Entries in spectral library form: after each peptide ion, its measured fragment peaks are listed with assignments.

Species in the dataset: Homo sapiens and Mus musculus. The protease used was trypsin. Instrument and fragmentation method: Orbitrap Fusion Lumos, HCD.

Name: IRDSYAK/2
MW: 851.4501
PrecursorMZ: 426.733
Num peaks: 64
147.11 63 y1+
156.08 3
156.11 2
178.27 4
178.28 3
200.14 7 y2-H2O+
201.12 4 y2-NH3+
215.96 2
218.15 26 y2+
225.10 2
233.07 3
253.17 12 b2-NH3+
270.19 6 b2+
275.12 2
288.20 3
295.16 2
300.13 2
304.16 26
313.23 3
317.17 2
317.99 2
339.68 2
368.19 2 b3-NH3+
381.21 3 y3+
385.22 18 b3+
406.21 4
409.98 2
417.55 2
417.73 3 p-H2O++
418.22 5 p-NH3++
423.23 4
444.26 5 a4+
454.24 3 b4-H2O+
455.22 3 b4-NH3+
461.72 2
468.25 9 y4+
471.27 2
472.25 31 b4+
521.25 3
572.28 2
576.77 2
577.31 3
583.27 8 y5+
589.31 2
590.29 3
593.27 2
601.30 2
605.30 7
607.32 48 a5+
617.30 5 b5-H2O+
618.29 4 b5-NH3+
634.33 3
635.32 89 b5+
644.32 2
653.32 1
678.36 98 a6+
688.34 2 b6-H2O+
689.33 2 b6-NH3+
706.35 100 b6+
722.35 6 y6-NH3+
723.38 12
724.36 29
739.37 3 y6+
825.39 2
Confidence: high, 99%

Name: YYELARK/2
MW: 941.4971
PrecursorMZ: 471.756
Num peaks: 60
147.11 3 y1+
156.08 9
178.28 2
201.12 1
244.17 3
246.16 1
248.16 1
265.12 2 int(YE-CO)
275.13 5
293.11 4 int(YE)
293.14 1
299.14 72 a2+
299.69 3 y5-H2O++
303.21 2 y2+
308.69 1 y5++
327.13 15 b2+
352.66 1
359.24 4
372.21 1
374.25 11 y3+
375.19 2
375.52 2
383.84 1
384.18 2
390.22 14 y6++
394.17 1
399.20 1
410.23 1
413.86 1
421.19 1
421.69 2
430.19 2
449.24 1
454.21 1
454.24 1
456.18 5 b3+
463.24 3 p-NH3++
487.34 30 y4+
488.28 15
494.25 1
562.27 2
562.78 4
567.25 2
575.26 3
575.76 4
581.34 1
598.37 7 y5-H2O+
599.35 3 y5-NH3+
616.38 100 y5+
633.34 1
641.31 1
651.35 6
694.35 2
704.31 2
761.43 2 y6-H2O+
762.42 2 y6-NH3+
779.44 48 y6+
795.40 1
796.40 2 b6+
814.41 2
Confidence: high, 99%

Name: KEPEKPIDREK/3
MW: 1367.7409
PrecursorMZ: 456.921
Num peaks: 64
156.08 42
178.27 6
183.15 5
199.11 13 int(EP-CO)
213.12 11
222.12 6
227.10 23 int(EP)
240.13 38 b2-H2O+
241.12 13 b2-NH3+
258.15 11 b2+
275.13 23
284.13 7
293.14 8
308.71 8
352.66 7
355.20 27 b3+
366.53 7
367.54 9
370.98 6
372.76 17
375.19 24
375.24 7
379.21 35 y6++
383.85 11
394.17 6
398.86 7
404.87 10
407.52 7
413.53 8
421.19 13
430.20 9
432.26 9 y3+
443.26 13 y7++
451.25 18 p-NH3+++
470.74 6
484.24 7 b4+
492.26 9
493.74 7
498.23 8
506.73 5
528.26 5
529.26 5
542.25 5
547.29 20 y4+
551.26 5
556.31 73 y9++
562.27 28
567.25 11
575.26 39
610.78 5
611.82 24 b10++
612.33 24 b10++ 13C
619.79 11
620.83 12 y10++
629.33 13
640.81 5
660.37 19 y5+
704.31 9
739.41 7 y6-H2O+
740.40 5 y6-NH3+
757.42 100 y6+
885.51 10 y7+
968.47 5
994.45 7
Confidence: high, 99%